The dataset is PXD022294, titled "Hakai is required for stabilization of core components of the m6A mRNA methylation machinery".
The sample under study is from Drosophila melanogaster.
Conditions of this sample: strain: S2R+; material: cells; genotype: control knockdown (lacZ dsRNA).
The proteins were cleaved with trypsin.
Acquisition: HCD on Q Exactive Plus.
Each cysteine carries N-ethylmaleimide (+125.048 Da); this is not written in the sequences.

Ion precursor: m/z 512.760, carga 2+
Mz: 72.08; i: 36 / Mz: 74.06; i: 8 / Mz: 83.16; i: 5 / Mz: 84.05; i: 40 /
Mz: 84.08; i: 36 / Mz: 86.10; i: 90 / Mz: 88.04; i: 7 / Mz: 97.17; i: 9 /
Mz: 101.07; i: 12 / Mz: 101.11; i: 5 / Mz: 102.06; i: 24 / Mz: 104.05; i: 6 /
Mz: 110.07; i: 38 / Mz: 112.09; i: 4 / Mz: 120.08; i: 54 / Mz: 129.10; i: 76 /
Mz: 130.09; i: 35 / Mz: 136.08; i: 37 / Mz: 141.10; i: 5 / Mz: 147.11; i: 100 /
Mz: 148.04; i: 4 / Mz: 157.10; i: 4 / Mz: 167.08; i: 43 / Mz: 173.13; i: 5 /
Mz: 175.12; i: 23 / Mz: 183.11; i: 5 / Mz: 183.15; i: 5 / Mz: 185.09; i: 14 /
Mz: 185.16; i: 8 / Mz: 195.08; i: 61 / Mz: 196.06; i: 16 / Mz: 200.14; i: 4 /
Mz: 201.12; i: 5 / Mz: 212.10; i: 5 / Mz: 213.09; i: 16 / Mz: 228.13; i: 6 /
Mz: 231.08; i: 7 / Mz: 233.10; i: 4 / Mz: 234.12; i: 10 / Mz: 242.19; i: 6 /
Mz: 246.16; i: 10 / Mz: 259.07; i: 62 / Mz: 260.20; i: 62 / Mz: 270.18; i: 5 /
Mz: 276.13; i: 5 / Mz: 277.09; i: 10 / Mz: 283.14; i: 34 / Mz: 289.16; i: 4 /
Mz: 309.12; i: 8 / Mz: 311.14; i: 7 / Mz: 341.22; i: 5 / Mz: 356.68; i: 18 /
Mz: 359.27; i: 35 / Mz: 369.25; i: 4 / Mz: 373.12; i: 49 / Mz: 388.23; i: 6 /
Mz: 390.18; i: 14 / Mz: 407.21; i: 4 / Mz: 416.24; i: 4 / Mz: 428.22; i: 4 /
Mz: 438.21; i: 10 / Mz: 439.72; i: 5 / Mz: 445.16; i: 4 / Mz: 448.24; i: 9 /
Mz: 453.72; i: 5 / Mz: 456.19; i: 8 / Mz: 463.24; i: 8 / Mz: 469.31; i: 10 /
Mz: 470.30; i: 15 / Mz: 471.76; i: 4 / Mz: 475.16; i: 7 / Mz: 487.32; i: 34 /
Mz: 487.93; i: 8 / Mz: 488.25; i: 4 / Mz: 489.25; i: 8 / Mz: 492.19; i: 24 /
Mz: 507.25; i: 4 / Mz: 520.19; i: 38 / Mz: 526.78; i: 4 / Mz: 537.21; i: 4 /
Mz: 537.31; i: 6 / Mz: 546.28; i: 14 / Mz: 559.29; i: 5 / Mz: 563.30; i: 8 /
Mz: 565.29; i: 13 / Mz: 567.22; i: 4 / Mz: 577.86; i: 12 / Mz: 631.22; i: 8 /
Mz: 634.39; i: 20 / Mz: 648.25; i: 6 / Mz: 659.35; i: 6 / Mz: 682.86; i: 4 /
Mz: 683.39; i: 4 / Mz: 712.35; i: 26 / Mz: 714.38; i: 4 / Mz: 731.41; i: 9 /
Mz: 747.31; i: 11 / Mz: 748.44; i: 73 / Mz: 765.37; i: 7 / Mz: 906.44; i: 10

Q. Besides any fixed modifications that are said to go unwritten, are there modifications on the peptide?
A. Yes, as follows: oxidation on M2.

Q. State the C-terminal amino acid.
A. That is lysine (K).

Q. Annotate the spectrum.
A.
147.11	y1+ +K
260.20	y2+ +L
359.27	y3+ +V
487.32	y4+ +Q
634.39	y5+ +F
748.44	y6+ +N
448.24	y7++ +M(+15.99)
277.09	b2+ +EM(+15.99)
129.10	y1-H2O+
130.09	y1-NH3+
242.19	y2-H2O+
469.31	y4-H2O+
470.30	y4-NH3+
731.41	y6-NH3+
416.24	y7-CH4SO++
439.72	y7-NH3++
213.09	b2-CH4SO+
259.07	b2-H2O+
373.12	b3-H2O+
520.19	b4-H2O+
648.25	b5-H2O+
747.31	b6-H2O+
102.06	a1+
200.14	internal-QV-CO
228.13	internal-QV
276.13	internal-FQ
341.22	internal-QVL
390.18	internal-NFQ
489.25	internal-NFQV
537.21	internal-M(+15.99)NFQ
72.08	immonium V
84.05	immonium E-H2O
84.08	immonium K-NH3
86.10	immonium L/I
101.07	immonium Q
101.11	immonium K
104.05	immonium M
120.08	immonium F

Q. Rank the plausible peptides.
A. EM(+15.99)NFQVLK [very high, 99%]

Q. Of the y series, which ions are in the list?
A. y1, y2, y3, y4, y5, y6 and y7.

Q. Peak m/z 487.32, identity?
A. m/z 487.32 is assigned as y4+, that is, the last 4 residues (QVLK), charge 1+.

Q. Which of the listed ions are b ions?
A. b2.

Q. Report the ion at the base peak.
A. m/z 147.11 = y1+; the last residue (K), charge 1+.